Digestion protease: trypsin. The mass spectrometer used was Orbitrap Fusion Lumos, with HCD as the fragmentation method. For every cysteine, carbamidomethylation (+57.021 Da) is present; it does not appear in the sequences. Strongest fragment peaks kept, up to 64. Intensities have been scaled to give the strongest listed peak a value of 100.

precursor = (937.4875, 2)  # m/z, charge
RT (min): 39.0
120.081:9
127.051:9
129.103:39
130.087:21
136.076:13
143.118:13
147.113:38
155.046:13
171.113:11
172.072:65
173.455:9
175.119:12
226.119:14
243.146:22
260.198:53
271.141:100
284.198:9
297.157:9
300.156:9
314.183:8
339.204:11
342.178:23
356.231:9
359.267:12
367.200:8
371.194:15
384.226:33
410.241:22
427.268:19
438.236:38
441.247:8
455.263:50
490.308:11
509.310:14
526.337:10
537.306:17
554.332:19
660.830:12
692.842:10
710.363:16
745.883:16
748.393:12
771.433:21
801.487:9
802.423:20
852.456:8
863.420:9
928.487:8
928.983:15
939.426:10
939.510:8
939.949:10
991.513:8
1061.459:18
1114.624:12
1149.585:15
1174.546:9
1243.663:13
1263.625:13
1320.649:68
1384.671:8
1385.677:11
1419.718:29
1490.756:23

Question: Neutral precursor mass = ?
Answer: Multiplying (m/z − 1.00728) by 2 gives a neutral mass of 1872.960 Da.

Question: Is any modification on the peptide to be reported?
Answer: No modification to report.

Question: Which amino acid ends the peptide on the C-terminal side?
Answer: It is lysine (K).

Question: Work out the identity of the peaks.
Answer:
m/z 147.113: y1 +K
m/z 260.198: y2 +L
m/z 359.267: y3 +V
m/z 490.308: y4 +M
m/z 748.393: y6 +EE
m/z 863.420: y7 +D
m/z 991.513: y8 +K
m/z 1149.585: y10 +GT
m/z 1263.625: y11 +N
m/z 1320.649: y12 +G
m/z 660.830: y12++
m/z 1419.718: y13 +V
m/z 710.363: y13++
m/z 1490.756: y14 +A
m/z 745.883: y14++
m/z 802.423: y15++ +L
m/z 172.072: b2 +GN
m/z 271.141: b3 +V
m/z 384.226: b4 +L
m/z 455.263: b5 +A
m/z 554.332: b6 +V
m/z 1384.671: b14
m/z 692.842: b14++
m/z 129.103: y1-H2O
m/z 130.087: y1-NH3
m/z 155.046: b2-NH3
m/z 367.200: b4-NH3
m/z 438.236: b5-NH3
m/z 537.306: b6-NH3
m/z 243.146: a3
m/z 356.231: a4
m/z 427.268: a5
m/z 526.337: a6
m/z 928.487: prec-H2O++
m/z 928.983: prec-NH3++
m/z 143.118: internal AV-CO
m/z 171.113: internal AV
m/z 284.198: internal VLA
m/z 342.178: internal AVGN
m/z 1385.677: b14 isotope

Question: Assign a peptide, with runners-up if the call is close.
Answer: GNVLAVGNGTKDEEMVLK
P(correct): 99%

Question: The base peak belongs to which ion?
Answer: Peak at m/z 271.141, assigned b3: the first 3 residues (GNV), charge 1+.

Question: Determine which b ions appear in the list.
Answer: b2, b3, b4, b5, b6 and b14.

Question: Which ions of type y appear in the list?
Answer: y1, y2, y3, y4, y6, y7, y8, y10, y11, y12, y13, y14 and y15.

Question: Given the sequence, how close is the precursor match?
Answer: -0.6 ppm, based on a calculated m/z of 937.4880.